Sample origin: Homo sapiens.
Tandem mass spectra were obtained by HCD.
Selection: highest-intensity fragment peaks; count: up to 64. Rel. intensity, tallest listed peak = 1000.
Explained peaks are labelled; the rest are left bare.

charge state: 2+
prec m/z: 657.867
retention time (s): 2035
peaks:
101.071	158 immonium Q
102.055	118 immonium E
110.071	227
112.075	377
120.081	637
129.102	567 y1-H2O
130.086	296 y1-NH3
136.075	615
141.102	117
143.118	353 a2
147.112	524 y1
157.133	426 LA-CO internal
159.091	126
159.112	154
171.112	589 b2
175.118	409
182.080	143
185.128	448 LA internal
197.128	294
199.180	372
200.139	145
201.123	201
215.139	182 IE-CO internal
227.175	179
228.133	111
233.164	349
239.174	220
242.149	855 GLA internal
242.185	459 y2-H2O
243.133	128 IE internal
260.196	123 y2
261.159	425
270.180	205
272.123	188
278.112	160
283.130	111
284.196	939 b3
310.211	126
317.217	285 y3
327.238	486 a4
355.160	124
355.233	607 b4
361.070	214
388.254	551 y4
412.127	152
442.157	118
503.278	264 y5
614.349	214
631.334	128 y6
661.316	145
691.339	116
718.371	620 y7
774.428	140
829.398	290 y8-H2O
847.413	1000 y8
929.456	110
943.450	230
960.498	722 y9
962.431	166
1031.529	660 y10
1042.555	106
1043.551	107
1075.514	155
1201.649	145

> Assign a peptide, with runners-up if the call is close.
LGLAIESQDAGIK, confident